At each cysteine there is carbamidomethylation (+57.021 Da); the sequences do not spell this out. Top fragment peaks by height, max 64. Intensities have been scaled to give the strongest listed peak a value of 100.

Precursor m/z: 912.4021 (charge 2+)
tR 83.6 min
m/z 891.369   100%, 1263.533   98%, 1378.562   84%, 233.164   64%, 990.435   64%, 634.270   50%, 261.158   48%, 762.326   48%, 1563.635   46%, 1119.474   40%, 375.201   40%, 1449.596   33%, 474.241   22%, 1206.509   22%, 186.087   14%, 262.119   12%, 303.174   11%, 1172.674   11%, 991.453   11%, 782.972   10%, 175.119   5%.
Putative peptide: IFNADGSEVEQCGNGAR 0.99
Monoisotopic mass: 1822.7904 Da
Precursor error: -0.4 ppm
Intensity explained: 96%
Bonds covered: 13 of 16
From protein: Diaminopimelate epimerase (dapF, Q88CF3)
Position in protein: 64-80
Species: Pseudomonas putida
Measured neutral mass: 1822.790 Da
Order not fixed by the main ion series: I1-F2, G13-N14, G15-A16
What each peak is: y1 = 175.12; int NA = 186.09; a2 = 233.16; b2 = 261.16; int FN = 262.12; y3 = 303.17; b3 = 375.20; y5 = 474.24; y6 = 634.27; y7 = 762.33; y8 = 891.37; y9 = 990.44; y10 = 1119.47; y11 = 1206.51; y12 = 1263.53; y13 = 1378.56; y14 = 1449.60; y15 = 1563.64

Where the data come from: Material from Pseudomonas putida KT2440 was analysed. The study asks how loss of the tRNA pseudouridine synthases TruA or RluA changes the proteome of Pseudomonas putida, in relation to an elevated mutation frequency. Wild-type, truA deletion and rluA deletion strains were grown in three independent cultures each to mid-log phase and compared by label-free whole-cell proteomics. The sample: strain: PaW85 (KT2440 isogenic); material: whole cells; genotype: truA deletion; medium: M9 glucose + casamino acids; time: mid-log phase. Digestion was done with trypsin. Mass spectrometer: LTQ Orbitrap XL.